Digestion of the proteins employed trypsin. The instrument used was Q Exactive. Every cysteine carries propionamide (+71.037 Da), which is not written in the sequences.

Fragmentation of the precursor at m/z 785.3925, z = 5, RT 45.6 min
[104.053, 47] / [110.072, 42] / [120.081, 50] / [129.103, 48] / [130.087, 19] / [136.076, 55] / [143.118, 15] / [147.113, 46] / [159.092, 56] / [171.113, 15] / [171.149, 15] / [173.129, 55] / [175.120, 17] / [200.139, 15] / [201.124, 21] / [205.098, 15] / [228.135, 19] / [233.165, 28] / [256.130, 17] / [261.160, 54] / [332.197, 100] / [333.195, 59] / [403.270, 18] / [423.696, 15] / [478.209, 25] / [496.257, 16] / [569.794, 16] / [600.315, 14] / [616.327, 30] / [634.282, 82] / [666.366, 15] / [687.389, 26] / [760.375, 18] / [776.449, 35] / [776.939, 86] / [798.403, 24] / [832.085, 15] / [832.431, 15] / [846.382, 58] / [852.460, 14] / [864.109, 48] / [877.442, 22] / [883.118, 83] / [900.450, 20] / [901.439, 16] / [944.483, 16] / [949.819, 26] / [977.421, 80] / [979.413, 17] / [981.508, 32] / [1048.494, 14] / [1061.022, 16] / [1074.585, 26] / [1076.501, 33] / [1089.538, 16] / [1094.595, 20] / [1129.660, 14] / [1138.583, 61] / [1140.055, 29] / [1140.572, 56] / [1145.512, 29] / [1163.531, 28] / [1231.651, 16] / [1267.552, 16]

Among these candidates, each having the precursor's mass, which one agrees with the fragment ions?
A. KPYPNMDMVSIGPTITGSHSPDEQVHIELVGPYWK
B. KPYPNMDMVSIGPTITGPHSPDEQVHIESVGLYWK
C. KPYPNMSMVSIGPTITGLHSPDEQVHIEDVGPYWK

The answer is B, KPYPNMDMVSIGPTITGPHSPDEQVHIESVGLYWK.

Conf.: very strong, 99%
Explained peaks:
* 104.053 = imm. M
* 110.072 = imm. H
* 129.103 = y1-H2O
* 130.087 = y1-NH3
* 136.076 = imm. Y
* 143.118 = int. IG-CO
* 147.113 = y1
* 159.092 = imm. W
* 171.113 = int. IG
* 173.129 = int. SI-CO
* 200.139 = int. QV-CO
* 201.124 = int. SI
* 228.135 = int. QV
* 256.130 = int. GPT
* 333.195 = y2
* 423.696 = b7²⁺
* 496.257 = y3
* 600.315 = b5
* 616.327 = y10²⁺
* 666.366 = y5
* 760.375 = y20³⁺
* 846.382 = b7
* 852.460 = y7
* 864.109 = y23³⁺
* 883.118 = y24³⁺
* 900.450 = y15²⁺
* 949.819 = y26³⁺
* 977.421 = b8
* 981.508 = y8
* 1048.494 = a9
* 1061.022 = y18²⁺
* 1076.501 = b9
* 1089.538 = y19²⁺
* 1094.595 = y9
* 1140.055 = y20²⁺
* 1145.512 = b10-H2O
* 1163.531 = b10
* 1231.651 = y10